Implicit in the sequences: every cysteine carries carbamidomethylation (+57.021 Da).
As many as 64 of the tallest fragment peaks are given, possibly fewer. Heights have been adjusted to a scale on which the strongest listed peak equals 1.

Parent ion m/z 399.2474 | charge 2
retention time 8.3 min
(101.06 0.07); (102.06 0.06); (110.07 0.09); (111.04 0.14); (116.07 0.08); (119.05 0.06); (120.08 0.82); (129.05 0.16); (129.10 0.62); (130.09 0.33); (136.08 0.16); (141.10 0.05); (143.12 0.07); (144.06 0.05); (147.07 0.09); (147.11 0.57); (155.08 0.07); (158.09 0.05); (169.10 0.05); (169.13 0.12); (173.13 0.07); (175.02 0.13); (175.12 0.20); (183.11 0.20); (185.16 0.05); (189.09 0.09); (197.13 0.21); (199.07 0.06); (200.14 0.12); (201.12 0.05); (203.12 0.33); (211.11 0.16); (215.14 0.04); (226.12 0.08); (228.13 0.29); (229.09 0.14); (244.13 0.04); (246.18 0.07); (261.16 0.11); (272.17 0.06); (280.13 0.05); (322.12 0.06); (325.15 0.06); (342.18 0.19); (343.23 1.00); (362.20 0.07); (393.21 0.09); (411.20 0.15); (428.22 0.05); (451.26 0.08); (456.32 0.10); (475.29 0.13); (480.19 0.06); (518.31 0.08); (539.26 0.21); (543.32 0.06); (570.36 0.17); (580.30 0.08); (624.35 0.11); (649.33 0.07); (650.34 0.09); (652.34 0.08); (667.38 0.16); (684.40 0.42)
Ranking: {"LNNIPVK": "confident, 99%"}
Mods: none
Formula: C36H64N10O10
Precursor mass error: -0.6 ppm
Intensity explained: 43%
Cleavages seen: 6 of 6
Observed mass: 796.480 Da
Peak annotations: y1-H2O+ (129.10), y1-NH3+ (130.09), y1+ (147.11), a2+ (200.14), b2-NH3+ (211.11), b2+ (228.13), y2+ (246.18), b3-NH3+ (325.15), b3+ (342.18), y3+ (343.23), y4+ (456.32), y5+ (570.36), y6-NH3+ (667.38), y6+ (684.40)

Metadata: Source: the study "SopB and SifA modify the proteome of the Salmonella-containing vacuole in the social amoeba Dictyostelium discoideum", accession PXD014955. The study's record names Dictyostelium discoideum and Salmonella enterica subsp. enterica serovar Typhimurium str. 14028S. Sample conditions: fraction: gel slice 4. The peptides come from proteins digested with trypsin. Instrument used: Q Exactive. Fragmentation used: HCD.